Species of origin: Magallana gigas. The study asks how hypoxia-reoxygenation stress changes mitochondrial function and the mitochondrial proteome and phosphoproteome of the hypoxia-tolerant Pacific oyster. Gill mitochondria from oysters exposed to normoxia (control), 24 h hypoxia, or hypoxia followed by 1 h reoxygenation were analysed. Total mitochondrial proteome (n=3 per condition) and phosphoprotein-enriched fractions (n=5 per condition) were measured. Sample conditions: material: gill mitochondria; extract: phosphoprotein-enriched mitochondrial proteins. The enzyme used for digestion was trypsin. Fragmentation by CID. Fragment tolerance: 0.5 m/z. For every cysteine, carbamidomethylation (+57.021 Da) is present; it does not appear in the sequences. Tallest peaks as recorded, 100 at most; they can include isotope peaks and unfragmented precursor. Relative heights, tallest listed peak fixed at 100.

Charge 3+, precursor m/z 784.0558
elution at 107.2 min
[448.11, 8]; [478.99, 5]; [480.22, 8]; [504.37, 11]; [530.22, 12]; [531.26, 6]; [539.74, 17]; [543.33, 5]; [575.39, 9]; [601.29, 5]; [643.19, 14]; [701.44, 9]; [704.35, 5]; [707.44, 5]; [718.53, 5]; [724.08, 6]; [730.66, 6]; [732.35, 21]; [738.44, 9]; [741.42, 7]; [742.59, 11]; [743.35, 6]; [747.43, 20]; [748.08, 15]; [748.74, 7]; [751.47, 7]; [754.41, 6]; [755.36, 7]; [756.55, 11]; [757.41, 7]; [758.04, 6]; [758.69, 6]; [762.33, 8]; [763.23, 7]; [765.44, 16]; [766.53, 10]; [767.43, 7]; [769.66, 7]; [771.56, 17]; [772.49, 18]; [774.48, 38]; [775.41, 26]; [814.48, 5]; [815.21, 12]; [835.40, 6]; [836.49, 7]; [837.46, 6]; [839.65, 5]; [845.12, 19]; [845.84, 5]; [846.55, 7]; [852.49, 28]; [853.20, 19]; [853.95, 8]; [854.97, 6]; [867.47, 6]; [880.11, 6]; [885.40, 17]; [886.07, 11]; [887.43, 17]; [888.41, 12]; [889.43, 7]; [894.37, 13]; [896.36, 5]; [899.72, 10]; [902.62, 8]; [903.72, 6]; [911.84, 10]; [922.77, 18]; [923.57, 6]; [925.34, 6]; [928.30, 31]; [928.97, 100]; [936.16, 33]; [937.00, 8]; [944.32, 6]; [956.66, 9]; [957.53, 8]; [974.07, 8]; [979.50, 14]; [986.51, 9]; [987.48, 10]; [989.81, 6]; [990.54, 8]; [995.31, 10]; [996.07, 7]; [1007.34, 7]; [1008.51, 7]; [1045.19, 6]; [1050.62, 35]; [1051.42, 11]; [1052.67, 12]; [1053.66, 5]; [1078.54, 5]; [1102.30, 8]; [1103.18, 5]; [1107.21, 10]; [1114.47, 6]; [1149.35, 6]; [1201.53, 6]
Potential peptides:
- HLNDPSTEIAASQVLMLHMDK 0.99
Modifications: none | Formula: C100H164N28O33S2 | Calculated monoisotopic mass: 2349.1457 Da | Bonds covered: 14 of 20 | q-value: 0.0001 | Measured neutral mass: 2349.146 Da | Residues whose order the peaks leave open: N3-D4, P5-T7, H18-K21
Peak identities: 480.22: b4, 504.37: b9 2+, 530.22: y4, 531.26: y4 M+1, 539.74: b10 2+, 575.39: b11 2+, 643.19: y5, 732.35: b14 2+, 747.43: b7-H2O, 765.44: b7, 766.53: b7 M+1, 774.48: y6, 887.43: y7 or y16 2+, 894.37: b8, 936.16: y17 2+, 979.50: b18 2+ or a9, 986.51: y8, 1007.34: b9, 1050.62: y19 2+, 1078.54: b10, 1107.21: y20 2+, 1114.47: y9, 1201.53: y10